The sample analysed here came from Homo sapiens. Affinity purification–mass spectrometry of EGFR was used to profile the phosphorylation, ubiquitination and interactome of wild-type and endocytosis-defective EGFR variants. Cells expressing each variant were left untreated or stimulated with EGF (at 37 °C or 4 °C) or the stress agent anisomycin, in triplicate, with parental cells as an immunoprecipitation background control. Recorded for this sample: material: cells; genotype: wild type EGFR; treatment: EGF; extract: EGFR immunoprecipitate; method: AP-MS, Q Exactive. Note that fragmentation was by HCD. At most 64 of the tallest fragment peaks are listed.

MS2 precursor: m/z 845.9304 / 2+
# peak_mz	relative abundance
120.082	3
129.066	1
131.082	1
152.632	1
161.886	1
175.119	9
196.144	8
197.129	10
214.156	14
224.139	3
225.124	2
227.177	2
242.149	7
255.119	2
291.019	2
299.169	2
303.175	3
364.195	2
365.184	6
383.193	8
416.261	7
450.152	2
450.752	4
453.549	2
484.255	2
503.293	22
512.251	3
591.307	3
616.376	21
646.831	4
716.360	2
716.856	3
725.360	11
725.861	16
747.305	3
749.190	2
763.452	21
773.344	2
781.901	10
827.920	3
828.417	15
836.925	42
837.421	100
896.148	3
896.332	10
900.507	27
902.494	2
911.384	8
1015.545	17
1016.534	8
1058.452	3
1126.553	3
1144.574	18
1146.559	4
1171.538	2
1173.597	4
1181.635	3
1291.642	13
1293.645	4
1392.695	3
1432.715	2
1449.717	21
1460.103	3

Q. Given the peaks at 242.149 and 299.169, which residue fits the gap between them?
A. gap=57.020; residue=glycine (G); residue mass=57.021

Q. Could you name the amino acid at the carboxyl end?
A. R (arginine).

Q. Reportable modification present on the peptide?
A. No.

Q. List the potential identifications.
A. QLGTFEDHFLSLQR [near certain]

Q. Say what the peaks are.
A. parent-NH3²⁺ (837.421), parent-H2O²⁺ (836.925), y7 (900.507), y4 (503.293), y5 (616.376), y12 (1449.717), y6 (763.452), y9 (1144.574), y8 (1015.545), y12²⁺ iso1 (725.861), a2 (214.156), y10 (1291.642), y12²⁺ (725.360), y13²⁺ (781.901), y1 (175.119), b4-NH3 (383.193), b8-NH3 (911.384), b2 (242.149), y3 (416.261), y7²⁺ (450.752), b9-NH3 (1058.452), y2 (303.175), y12-NH3²⁺ (716.856), y11 (1392.695), imm(F) (120.082), b2-H2O (224.139), y9-H2O (1126.553), b10-NH3 (1171.538), y12-H2O²⁺ (716.360), b7-H2O (773.344), b3 (299.169), b2-NH3 (225.124)

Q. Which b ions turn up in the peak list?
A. b2 and b3.

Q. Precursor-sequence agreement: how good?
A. The calculated m/z comes out at 845.9310, for an error of -0.7 ppm.